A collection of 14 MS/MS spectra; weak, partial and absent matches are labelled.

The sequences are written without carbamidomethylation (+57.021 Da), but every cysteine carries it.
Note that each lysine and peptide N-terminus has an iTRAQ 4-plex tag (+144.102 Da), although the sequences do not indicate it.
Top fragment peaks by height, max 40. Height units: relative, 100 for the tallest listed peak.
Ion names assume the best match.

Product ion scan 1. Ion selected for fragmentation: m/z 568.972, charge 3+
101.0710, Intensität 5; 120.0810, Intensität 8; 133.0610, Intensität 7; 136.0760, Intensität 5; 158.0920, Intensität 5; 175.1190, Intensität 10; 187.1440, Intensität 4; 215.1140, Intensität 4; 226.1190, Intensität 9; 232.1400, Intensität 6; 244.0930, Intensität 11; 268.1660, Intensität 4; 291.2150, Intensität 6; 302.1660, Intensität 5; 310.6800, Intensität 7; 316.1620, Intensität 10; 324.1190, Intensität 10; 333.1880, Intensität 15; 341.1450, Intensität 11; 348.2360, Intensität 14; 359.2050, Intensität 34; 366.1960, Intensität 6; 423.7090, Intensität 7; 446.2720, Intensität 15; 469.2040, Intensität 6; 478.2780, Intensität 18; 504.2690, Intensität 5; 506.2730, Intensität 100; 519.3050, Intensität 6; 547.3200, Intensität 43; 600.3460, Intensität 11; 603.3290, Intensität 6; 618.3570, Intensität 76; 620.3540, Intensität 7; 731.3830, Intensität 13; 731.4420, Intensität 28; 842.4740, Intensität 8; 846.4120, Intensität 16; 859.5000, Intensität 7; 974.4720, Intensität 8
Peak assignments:
immonium Q 101.0710
immonium F 120.0810
y(1)-NH3 158.0920
y(1) 175.1190
y(2)-NH3 215.1140
internal PQ 226.1190
y(2) 232.1400
internal QD 244.0930
y(3)-NH3 316.1620
y(3) 333.1880
internal PQD 341.1450
b(2) 359.2050
y(4) 446.2720
internal PQDQ 469.2040
a(3) 478.2780
b(3) 506.2730
y(5) 547.3200
y(6)-H2O 600.3460
b(4) 603.3290
y(6) 618.3570
b(5) 731.3830
y(7) 731.4420
y(8)-NH3 842.4740
b(6) 846.4120
y(8) 859.5000
b(7) 974.4720
Plausible peptides:
1) VDFPQDQLATLTGR - 99%

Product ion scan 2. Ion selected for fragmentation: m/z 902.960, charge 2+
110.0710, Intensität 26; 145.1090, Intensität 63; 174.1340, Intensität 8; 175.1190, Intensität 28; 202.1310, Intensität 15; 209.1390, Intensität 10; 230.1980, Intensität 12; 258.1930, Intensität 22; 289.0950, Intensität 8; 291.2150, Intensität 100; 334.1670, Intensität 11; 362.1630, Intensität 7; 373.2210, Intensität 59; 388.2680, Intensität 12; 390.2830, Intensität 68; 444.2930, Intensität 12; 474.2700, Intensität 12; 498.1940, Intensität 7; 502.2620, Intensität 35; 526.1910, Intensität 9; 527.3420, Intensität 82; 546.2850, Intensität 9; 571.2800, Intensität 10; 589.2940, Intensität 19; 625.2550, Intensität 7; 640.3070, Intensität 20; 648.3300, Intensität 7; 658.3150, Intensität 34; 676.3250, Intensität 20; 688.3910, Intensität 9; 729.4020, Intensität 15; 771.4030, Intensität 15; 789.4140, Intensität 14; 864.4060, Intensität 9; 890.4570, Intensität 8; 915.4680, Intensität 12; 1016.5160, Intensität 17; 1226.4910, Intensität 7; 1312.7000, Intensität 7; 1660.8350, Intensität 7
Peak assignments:
immonium H 110.0710
tag ion 145.1090
a(1) 230.1980
b(1) 258.1930
y(1) 291.2150
b(2) 373.2210
y(2) 390.2830
a(3) 474.2700
b(3) 502.2620
y(3) 527.3420
b(4)-H2O 571.2800
b(4) 589.2940
a(5) 648.3300
b(5)-H2O 658.3150
b(5) 676.3250
y(5) 729.4020
b(6)-H2O 771.4030
b(6) 789.4140
b(7) 890.4570
y(7) 915.4680
y(8) 1016.5160
Plausible peptides:
1) IDESSLTGESDHVK - 99%

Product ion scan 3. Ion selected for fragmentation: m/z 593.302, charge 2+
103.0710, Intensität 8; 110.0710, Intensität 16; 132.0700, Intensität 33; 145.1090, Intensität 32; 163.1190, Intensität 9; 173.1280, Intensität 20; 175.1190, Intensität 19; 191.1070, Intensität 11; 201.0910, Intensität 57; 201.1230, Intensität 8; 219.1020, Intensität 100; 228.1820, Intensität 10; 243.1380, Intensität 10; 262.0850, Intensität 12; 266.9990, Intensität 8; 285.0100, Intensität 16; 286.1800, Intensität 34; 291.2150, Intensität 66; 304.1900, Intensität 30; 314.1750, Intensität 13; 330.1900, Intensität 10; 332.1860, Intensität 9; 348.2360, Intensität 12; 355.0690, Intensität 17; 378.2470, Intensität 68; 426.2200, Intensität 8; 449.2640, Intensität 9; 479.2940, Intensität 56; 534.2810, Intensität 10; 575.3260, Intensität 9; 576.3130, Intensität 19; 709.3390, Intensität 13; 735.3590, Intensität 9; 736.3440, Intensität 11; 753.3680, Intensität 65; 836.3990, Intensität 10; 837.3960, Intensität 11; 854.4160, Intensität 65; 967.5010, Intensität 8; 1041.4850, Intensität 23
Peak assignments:
immonium H 110.0710
tag ion 145.1090
y(1) 175.1190
b(3) 330.1900
y(3) 426.2200
b(5) 534.2810
y(6) 709.3390
Plausible peptides:
1) GAGFGPEHNR - 90%

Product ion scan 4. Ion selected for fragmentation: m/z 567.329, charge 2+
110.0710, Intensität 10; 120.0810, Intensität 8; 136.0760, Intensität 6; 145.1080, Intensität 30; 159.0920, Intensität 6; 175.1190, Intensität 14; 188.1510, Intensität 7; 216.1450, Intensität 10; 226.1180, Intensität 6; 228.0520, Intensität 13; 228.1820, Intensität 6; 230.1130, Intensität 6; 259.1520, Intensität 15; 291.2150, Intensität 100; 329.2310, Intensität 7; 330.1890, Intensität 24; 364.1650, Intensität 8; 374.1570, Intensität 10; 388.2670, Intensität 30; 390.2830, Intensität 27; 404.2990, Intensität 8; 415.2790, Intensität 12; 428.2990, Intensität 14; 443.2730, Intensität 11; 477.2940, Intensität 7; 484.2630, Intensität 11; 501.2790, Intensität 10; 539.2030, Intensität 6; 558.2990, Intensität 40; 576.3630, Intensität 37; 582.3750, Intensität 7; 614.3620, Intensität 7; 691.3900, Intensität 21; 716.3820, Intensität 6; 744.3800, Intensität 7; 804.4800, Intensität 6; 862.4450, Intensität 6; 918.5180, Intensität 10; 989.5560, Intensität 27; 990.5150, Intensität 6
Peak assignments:
tag ion 145.1080
immonium W 159.0920
a(1) 188.1510
b(1) 216.1450
y(1) 291.2150
b(2) 330.1890
y(2) 390.2830
a(3) 415.2790
b(3) 443.2730
b(4) 558.2990
y(3) 576.3630
y(4) 691.3900
a(5) 716.3820
b(5) 744.3800
y(5) 804.4800
y(6) 918.5180
Plausible peptides:
1) ANIDWVK - 99%

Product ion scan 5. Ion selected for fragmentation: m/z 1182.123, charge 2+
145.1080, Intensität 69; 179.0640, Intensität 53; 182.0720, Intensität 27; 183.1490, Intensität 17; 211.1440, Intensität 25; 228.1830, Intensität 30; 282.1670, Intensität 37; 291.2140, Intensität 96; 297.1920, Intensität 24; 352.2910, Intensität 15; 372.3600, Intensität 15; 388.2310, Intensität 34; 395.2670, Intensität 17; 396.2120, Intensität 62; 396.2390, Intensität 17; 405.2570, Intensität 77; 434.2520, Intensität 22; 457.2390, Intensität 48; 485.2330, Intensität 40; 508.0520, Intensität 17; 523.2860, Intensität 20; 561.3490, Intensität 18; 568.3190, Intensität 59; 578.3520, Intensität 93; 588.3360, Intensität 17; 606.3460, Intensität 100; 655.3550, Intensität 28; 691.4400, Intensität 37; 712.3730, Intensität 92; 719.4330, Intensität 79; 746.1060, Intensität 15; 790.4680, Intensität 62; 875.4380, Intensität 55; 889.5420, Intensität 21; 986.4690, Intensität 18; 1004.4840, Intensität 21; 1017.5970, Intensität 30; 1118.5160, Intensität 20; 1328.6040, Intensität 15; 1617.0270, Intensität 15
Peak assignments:
tag ion 145.1080
internal PI-CO 183.1490
internal PI 211.1440
b(1) 282.1670
y(1) 291.2140
y(2)-NH3 388.2310
internal PIIA 395.2670
b(3) 396.2120
y(2) 405.2570
y(3) 568.3190
a(5) 578.3520
b(5)-H2O 588.3360
b(5) 606.3460
y(4) 655.3550
a(6) 691.4400
y(5) 712.3730
b(6) 719.4330
b(7) 790.4680
y(6) 875.4380
b(8) 889.5420
y(7)-H2O 986.4690
y(7) 1004.4840
b(9) 1017.5970
y(8) 1118.5160
y(10)-H2O 1328.6040
Plausible peptides:
1) HGGPIIAVQVENEYGSYNK - 90%

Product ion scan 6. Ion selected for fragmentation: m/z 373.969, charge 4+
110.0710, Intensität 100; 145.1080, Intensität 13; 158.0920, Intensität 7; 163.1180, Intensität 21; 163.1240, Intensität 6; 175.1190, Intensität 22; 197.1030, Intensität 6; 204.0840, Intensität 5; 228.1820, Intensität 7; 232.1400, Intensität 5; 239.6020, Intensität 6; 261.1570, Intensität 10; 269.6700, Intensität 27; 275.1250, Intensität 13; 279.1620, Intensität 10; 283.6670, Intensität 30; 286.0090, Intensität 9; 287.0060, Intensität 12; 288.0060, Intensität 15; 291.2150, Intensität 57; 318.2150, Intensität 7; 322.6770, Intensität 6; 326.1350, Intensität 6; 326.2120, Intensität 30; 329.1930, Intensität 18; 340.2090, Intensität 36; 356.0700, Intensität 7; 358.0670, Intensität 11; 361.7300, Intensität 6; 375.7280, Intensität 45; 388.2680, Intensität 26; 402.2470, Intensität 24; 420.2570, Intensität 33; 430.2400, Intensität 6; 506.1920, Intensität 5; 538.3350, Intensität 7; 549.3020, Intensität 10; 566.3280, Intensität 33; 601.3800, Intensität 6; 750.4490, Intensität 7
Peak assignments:
immonium H 110.0710
tag ion 145.1080
y(3)²⁺ 279.1620
b(3)²⁺ 283.6670
y(1) 291.2150
y(4)²⁺ 322.6770
b(4)²⁺ 340.2090
b(5)²⁺ 375.7280
y(2)-H2O 402.2470
y(2) 420.2570
a(3) 538.3350
b(3)-NH3 549.3020
b(3) 566.3280
b(5) 750.4490
Plausible peptides:
1) RQHLAVSHEK - 99%

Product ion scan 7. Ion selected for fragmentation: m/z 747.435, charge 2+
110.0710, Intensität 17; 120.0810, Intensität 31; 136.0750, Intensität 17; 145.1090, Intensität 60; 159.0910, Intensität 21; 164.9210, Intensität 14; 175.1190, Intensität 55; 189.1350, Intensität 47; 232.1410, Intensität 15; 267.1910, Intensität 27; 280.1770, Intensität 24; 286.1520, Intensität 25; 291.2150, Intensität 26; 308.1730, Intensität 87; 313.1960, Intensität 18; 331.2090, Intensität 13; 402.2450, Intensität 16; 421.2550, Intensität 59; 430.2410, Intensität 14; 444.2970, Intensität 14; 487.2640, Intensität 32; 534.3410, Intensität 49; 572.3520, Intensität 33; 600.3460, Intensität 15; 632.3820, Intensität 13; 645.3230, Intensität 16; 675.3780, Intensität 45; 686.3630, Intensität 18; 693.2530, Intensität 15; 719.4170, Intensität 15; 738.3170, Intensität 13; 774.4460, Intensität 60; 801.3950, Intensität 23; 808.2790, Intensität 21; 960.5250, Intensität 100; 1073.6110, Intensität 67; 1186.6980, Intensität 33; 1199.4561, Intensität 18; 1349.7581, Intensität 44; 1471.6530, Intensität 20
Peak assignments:
immonium Y 136.0750
tag ion 145.1090
immonium W 159.0910
y(1) 175.1190
a(1) 280.1770
y(2)-NH3 286.1520
b(1) 308.1730
y(3) 402.2450
b(2) 421.2550
b(3) 534.3410
y(6) 675.3780
y(7) 774.4460
y(8) 960.5250
y(9) 1073.6110
y(10) 1186.6980
Plausible peptides:
1) YILWVSSVVQR - 99%

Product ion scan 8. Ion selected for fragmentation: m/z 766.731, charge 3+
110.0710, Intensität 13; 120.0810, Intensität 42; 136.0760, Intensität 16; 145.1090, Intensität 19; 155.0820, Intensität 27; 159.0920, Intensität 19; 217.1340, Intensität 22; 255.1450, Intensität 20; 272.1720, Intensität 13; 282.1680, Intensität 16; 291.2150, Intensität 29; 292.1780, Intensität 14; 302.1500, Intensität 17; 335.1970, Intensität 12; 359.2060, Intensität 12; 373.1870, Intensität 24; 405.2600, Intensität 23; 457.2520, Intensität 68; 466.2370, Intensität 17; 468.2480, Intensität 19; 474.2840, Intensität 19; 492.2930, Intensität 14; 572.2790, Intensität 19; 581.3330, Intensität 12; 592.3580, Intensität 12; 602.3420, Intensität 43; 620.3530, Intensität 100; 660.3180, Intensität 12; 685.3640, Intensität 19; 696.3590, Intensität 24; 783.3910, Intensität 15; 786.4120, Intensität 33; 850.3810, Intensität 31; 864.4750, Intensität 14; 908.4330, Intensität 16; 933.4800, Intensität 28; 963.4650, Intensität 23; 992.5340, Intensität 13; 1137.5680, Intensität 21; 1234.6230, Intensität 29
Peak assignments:
immonium F 120.0810
tag ion 145.1090
y(1) 291.2150
y(2) 405.2600
b(7) 850.3810
b(8) 963.4650
Plausible peptides:
1) ANNSDFGLVAAVFTNDINK - 60%
2) anything else - 40%

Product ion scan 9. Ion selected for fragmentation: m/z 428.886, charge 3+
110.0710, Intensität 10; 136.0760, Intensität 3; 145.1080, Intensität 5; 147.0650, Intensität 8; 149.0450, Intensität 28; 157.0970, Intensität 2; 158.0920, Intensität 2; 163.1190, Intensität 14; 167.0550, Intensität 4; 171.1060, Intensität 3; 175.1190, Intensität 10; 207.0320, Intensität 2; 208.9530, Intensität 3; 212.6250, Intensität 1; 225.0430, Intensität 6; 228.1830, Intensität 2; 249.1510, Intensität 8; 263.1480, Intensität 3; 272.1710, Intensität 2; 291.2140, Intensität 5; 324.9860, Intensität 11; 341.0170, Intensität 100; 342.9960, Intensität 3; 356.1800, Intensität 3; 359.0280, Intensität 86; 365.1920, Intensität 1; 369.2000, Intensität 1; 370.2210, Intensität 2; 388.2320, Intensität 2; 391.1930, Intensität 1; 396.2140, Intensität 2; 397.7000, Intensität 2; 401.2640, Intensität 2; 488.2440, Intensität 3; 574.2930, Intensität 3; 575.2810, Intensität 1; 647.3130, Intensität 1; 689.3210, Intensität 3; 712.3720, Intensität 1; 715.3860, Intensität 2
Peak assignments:
immonium H 110.0710
tag ion 145.1080
y(1)-NH3 158.0920
y(1) 175.1190
b(4)²⁺ 263.1480
b(6)²⁺ 356.1800
b(3)-H2O 370.2210
b(3) 388.2320
y(5) 574.2930
y(6) 689.3210
Plausible peptides:
1) VGSHADAAQER - 90%

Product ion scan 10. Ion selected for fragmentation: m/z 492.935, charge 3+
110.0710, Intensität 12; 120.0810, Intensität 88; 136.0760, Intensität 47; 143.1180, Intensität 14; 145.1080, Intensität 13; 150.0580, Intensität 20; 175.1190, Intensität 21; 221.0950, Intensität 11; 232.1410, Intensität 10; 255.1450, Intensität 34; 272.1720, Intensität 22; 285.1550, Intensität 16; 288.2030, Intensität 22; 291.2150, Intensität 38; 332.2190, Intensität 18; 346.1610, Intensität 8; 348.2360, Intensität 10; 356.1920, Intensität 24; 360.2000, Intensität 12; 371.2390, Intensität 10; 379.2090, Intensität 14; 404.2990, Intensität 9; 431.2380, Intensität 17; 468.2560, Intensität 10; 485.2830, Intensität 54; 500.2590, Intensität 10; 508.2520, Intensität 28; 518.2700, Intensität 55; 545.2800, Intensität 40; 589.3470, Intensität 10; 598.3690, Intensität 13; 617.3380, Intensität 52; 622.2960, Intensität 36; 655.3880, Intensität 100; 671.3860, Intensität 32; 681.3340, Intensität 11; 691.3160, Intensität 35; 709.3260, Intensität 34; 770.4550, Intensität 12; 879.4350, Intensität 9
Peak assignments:
immonium F 120.0810
tag ion 145.1080
y(1) 175.1190
b(1) 232.1410
y(2)-NH3 255.1450
y(2) 272.1720
internal GIN 285.1550
y(3) 371.2390
b(2) 379.2090
y(4)-NH3 468.2560
y(4) 485.2830
b(3) 508.2520
y(5) 598.3690
b(4) 622.2960
y(6) 655.3880
a(5) 681.3340
b(5)-H2O 691.3160
b(5) 709.3260
b(7) 879.4350
Plausible peptides:
1) SFENSLGINVPR - 99%

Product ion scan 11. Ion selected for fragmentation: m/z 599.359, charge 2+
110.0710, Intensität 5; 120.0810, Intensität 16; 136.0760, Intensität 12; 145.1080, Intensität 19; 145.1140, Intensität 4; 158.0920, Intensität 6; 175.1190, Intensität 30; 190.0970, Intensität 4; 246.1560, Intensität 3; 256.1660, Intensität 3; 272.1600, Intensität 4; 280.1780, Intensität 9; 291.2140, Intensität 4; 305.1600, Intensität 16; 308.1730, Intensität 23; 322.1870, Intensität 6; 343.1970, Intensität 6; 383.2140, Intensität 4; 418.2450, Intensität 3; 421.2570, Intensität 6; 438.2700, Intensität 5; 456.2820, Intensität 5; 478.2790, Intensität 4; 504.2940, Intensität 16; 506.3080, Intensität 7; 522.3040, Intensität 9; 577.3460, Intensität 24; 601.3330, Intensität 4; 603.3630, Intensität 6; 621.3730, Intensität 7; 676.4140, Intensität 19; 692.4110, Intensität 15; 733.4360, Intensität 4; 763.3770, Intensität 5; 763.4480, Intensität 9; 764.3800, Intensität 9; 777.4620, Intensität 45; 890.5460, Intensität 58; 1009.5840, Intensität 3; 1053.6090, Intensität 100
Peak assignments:
immonium F 120.0810
immonium Y 136.0760
tag ion 145.1080
y(1)-NH3 158.0920
y(1) 175.1190
internal AAI 256.1660
internal TVA 272.1600
a(1) 280.1780
y(2)-NH3 305.1600
b(1) 308.1730
y(2) 322.1870
internal TVAA 343.1970
y(3)-NH3 418.2450
b(2) 421.2570
b(3)-H2O 504.2940
y(4) 506.3080
b(3) 522.3040
y(5) 577.3460
b(4)-H2O 603.3630
b(4) 621.3730
y(6) 676.4140
b(5) 692.4110
b(6) 763.4480
y(7) 777.4620
y(8) 890.5460
Plausible peptides:
1) YLTVAAIFR - 99%

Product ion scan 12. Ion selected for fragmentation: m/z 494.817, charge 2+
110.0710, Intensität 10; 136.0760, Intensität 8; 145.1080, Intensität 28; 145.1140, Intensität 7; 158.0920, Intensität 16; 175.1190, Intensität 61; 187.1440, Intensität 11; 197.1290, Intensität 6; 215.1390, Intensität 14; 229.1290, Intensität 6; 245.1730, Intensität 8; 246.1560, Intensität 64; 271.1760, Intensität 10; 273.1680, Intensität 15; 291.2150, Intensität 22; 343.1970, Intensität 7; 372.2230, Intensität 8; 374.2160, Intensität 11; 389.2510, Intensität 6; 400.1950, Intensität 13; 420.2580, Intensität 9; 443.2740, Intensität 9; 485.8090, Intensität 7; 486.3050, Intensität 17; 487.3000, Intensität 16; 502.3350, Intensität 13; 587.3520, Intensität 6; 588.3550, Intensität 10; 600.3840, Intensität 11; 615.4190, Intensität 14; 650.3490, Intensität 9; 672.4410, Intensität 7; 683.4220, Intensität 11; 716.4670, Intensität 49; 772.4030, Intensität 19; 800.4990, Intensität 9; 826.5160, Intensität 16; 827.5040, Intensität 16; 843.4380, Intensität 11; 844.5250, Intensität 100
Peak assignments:
tag ion 145.1080
y(1)-NH3 158.0920
y(1) 175.1190
a(1) 245.1730
y(2)-NH3 271.1760
b(1) 273.1680
y(3)-NH3 372.2230
b(2) 374.2160
y(3) 389.2510
p-H2O²⁺ 485.8090
p-NH3²⁺ 486.3050
b(3) 487.3000
y(4) 502.3350
b(4) 600.3840
y(5) 615.4190
b(5)-H2O 683.4220
y(6) 716.4670
Plausible peptides:
1) QTIITLR - 99%

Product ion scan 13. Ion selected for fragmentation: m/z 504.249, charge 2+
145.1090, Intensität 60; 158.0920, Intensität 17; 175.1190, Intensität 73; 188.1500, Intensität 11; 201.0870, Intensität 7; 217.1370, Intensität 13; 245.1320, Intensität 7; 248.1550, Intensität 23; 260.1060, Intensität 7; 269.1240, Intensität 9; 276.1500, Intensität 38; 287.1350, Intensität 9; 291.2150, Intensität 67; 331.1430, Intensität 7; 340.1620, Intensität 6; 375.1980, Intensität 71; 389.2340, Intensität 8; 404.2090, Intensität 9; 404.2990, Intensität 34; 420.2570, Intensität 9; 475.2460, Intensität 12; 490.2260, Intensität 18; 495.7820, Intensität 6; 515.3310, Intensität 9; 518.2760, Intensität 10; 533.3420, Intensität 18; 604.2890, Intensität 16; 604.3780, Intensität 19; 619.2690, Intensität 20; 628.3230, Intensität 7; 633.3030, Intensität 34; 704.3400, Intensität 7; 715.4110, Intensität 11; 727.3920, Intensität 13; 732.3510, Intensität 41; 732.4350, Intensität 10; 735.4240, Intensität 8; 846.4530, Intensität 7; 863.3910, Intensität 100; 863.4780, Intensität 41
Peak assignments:
tag ion 145.1090
y(1)-NH3 158.0920
y(1) 175.1190
internal AE 201.0870
a(1) 248.1550
b(1) 276.1500
y(2)-NH3 287.1350
y(3) 375.1980
b(2) 389.2340
y(4) 490.2260
b(3) 518.2760
y(5) 619.2690
b(4) 633.3030
b(5) 704.3400
y(6) 732.3510
Plausible peptides:
1) MIEDAER - 99%

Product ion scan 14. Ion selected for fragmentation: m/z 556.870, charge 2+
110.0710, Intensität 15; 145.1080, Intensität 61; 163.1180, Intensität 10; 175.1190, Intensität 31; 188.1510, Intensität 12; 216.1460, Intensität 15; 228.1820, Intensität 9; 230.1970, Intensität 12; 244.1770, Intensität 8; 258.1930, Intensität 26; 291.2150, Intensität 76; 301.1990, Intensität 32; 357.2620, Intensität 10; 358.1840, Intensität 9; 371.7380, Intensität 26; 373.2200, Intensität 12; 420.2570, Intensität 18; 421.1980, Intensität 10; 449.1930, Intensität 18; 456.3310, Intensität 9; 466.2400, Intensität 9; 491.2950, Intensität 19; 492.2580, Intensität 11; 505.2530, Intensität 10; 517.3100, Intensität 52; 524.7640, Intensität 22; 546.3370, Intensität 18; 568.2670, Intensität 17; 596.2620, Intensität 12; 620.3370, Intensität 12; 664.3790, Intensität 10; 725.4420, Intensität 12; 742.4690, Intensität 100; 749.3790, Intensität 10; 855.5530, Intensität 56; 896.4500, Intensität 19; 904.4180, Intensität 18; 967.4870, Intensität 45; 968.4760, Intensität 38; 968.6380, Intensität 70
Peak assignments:
tag ion 145.1080
y(1) 175.1190
a(1) 230.1970
b(1) 258.1930
y(5)²⁺ 371.7380
y(3) 373.2200
y(5)-NH3 725.4420
y(5) 742.4690
y(6) 855.5530
Plausible peptides:
1) ILPKPTR - 90%

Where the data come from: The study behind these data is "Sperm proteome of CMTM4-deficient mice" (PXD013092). Taxon: Mus musculus. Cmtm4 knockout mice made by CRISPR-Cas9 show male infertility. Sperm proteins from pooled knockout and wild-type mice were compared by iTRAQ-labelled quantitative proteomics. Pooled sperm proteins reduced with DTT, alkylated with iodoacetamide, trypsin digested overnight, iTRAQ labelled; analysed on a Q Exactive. Recorded for this sample: material: sperm; itraq mix: Cmtm4 knockout and wild type. Cleaved with trypsin. Tandem mass spectra were obtained on Q Exactive.